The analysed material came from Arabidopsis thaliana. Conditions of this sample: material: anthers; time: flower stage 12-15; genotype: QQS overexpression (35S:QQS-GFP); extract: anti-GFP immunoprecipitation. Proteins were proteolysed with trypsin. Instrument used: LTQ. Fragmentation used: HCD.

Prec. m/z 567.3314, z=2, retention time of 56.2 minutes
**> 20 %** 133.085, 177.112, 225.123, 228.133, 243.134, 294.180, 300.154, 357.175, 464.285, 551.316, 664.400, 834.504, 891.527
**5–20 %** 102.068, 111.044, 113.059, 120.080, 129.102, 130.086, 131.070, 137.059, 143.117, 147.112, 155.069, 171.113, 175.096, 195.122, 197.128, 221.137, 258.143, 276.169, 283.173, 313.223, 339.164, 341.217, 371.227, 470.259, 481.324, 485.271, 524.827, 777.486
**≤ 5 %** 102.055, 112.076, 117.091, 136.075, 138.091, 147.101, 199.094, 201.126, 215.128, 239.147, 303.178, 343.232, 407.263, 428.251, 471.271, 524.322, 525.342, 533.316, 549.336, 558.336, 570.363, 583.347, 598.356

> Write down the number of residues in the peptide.
Peptide length = 10 residues.

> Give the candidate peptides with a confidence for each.
EIGGLKELFK (confidence 99%)

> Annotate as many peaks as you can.
ion	m/z
a1	102.055
imm(F)	120.080
y1-H2O	129.102
y1-NH3	130.086
internal IG-CO	143.117
y1	147.112
internal IG	171.113
b2-H2O	225.123
internal IGG	228.133
b2	243.134
internal KE	258.143
y2-H2O	276.169
y2	294.180
b3	300.154
b4-H2O	339.164
internal IGGL	341.217
b4	357.175
internal LKE	371.227
y3	407.263
internal GLKE	428.251
b5	470.259
b9-H2O²⁺	485.271
a6	570.363
b6	598.356
y5	664.400
y6	777.486
y7	834.504
y8	891.527

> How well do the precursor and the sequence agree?
Expected m/z 567.3319; deviation -0.8 ppm.

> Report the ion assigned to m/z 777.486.
Peak at m/z 777.486, assigned y6: the last 6 residues (LKELFK), charge 1+.

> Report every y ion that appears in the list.
y1, y2, y3, y5, y6, y7 and y8.